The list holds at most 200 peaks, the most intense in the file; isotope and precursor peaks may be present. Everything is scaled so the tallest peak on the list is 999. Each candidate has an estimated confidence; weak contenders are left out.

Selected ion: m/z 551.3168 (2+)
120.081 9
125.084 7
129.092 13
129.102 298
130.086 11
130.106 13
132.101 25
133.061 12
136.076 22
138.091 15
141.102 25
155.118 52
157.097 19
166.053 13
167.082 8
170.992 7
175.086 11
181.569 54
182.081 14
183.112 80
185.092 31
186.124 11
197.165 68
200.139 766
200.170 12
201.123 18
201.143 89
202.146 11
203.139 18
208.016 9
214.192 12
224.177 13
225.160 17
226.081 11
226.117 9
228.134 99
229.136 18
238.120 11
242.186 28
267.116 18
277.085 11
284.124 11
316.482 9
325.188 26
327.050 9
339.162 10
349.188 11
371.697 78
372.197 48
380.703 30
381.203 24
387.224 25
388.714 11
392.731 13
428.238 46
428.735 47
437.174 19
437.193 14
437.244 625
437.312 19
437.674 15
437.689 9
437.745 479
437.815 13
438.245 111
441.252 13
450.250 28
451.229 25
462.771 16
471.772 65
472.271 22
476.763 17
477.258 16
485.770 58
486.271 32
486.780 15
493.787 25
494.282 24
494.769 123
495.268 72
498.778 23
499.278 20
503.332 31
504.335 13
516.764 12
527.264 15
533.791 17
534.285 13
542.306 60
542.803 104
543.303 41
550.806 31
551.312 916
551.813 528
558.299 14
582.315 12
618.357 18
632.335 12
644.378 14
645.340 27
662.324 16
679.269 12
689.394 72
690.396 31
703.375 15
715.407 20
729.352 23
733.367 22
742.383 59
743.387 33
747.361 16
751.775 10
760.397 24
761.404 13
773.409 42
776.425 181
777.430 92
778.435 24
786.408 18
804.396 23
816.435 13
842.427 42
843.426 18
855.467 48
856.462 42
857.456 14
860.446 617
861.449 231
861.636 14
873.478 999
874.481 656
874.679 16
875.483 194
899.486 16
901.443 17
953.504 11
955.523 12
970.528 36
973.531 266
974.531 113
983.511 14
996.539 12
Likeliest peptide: KISERTPSAL
Certainty: confident, 99%
Molecular formula: C47H84N14O16
Bonds covered: 7 of 9
Protein match: Fructose-bisphosphate aldolase C (ALDOC, P09972)
Taxon: Homo sapiens
Neutral mass: 1100.619 Da
Peak assignments: 132.101 [y1+]; 203.139 [y2+]; 387.224 [y4+]; 644.378 [y6+]; 773.409 [y7+]; 860.446 [y8+]; 973.531 [y9+]; 242.186 [b2+]; 715.407 [b6+]; 899.486 [b8+]; 450.250 [b8++]; 970.528 [b9+]; 485.770 [b9++]; 842.427 [y8-H2O+]; 955.523 [y9-H2O+]; 224.177 [b2-H2O+]; 225.160 [b2-NH3+]; 953.504 [b9-NH3+]; 476.763 [b9-H2O++]; 477.258 [b9-NH3++]; 214.192 [a2+]; 542.306 [prec-H2O++]; 542.803 [prec-NH3++]; 551.312 [prec++]; 486.271 [b9++ 13C]; 543.303 [prec-NH3++ 13C]; 551.813 [prec++ 13C]; 843.426 [y8-H2O+ 13C]; 861.449 [y8+ 13C]; 974.531 [y9+ 13C]

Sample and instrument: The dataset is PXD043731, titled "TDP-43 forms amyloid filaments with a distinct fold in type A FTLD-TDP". The sample under study is from Homo sapiens. Enzyme used for proteolysis: chymotrypsin. Fragmentation: HCD; instrument: Orbitrap Eclipse.